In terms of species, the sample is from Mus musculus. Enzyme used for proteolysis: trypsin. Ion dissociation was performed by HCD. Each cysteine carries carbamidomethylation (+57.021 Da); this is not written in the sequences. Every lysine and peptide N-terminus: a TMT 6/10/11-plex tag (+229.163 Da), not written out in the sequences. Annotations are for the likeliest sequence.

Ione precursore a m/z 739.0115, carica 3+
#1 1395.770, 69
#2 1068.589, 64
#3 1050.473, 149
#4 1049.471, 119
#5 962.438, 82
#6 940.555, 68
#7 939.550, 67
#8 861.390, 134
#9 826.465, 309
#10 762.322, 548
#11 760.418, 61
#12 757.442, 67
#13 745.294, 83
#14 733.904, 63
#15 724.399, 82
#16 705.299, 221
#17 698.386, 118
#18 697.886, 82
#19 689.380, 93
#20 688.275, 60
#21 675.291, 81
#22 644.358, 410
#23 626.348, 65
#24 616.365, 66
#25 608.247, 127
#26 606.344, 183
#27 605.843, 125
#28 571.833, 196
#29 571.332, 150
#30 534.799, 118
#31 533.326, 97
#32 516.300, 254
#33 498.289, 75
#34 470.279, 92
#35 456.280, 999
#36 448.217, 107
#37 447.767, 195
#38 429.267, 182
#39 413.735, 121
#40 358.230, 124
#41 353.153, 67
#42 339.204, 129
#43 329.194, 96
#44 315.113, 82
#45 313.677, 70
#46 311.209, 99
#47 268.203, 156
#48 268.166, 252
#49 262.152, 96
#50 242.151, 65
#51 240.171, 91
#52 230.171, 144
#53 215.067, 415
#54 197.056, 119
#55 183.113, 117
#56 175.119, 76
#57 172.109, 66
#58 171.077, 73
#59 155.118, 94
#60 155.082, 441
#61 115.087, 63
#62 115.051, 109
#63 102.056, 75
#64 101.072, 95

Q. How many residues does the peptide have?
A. Number of residues: 18.

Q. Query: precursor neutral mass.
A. 2214.013 Da, which is the difference m/z − 1.00728 multiplied by 3.

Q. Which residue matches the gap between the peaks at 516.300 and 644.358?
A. The gap is 128.058, which matches glutamine (Q), residue mass 128.059.

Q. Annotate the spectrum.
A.
mz,ion
262.152,y2
448.217,y4
608.247,y5
705.299,y6
353.153,y6 2+
762.322,y7
861.390,y8
962.438,y9
1049.471,y10
358.230,b1
429.267,b2
516.300,b3
644.358,b4
757.442,b5
688.275,y6-NH3
745.294,y7-NH3
498.289,b3-H2O
626.348,b4-H2O
826.465,b6-H3PO4
939.550,b7-H3PO4
1068.589,b8-H3PO4
616.365,a4
315.113,internal-GPC
101.072,immonium Q
102.056,immonium E
230.171,tag ion
940.555,b7-H3PO4 13C
1050.473,y10 13C

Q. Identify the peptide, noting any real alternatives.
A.
* QASQLS(ph)LESTVGPCGERS (confidence 99%)

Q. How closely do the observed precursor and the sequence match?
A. The calculated m/z is 739.0136, so the error is -2.9 ppm.